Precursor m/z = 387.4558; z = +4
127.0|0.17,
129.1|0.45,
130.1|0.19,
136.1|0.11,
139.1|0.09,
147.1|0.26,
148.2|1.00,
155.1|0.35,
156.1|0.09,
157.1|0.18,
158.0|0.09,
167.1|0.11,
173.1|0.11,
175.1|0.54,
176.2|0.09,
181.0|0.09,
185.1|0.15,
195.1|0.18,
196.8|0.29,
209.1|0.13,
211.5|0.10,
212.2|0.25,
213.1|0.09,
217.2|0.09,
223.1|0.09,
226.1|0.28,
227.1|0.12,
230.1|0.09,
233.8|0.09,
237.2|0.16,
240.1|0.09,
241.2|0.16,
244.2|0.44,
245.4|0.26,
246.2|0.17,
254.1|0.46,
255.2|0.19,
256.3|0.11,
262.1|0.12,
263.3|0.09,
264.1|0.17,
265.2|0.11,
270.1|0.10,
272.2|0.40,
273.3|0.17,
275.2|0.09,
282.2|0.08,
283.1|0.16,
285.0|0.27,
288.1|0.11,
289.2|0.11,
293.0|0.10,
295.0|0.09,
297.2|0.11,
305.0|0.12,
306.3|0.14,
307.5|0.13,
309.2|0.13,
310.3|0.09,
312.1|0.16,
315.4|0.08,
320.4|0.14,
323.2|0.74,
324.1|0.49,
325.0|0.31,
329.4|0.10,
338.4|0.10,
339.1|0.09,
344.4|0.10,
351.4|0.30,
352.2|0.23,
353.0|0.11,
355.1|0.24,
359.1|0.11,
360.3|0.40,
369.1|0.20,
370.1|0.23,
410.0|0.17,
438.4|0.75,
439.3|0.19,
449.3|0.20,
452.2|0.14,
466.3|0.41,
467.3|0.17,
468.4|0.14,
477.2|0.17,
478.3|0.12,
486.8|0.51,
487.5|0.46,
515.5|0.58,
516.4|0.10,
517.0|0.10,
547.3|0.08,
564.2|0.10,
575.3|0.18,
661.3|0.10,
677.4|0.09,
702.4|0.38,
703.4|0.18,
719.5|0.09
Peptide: RS(+79.97)PPGPGVPRPPPR - confident, 99%
Formula: C65H108N23O19P
Theoretical neutral mass: 1545.7929 Da
Bonds covered: 9 of 13
Source protein: Transmembrane protein 163 (Tmem163, Q8C996)
Residues: 10-23
Organism: Mus musculus
Residues whose order the peaks leave open: R1-P4, P9-R10
Peak identities: a1 (129.1), y1 (175.1), y2-H2O (254.1), y2 (272.2), b3-H3PO4 (323.2), y6²⁺ (360.3), y3 (369.1), y7²⁺ (410.0), y8²⁺ (438.4), y4 (466.3), y4 iso1 (467.3), b5-H3PO4 (477.2), y9²⁺ (486.8), y10²⁺ (515.5), b5 (575.3), y6 (719.5)

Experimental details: Sample origin: Mus musculus. Recorded on Orbitrap Fusion Lumos. Fragment tolerance: 0.5 m/z.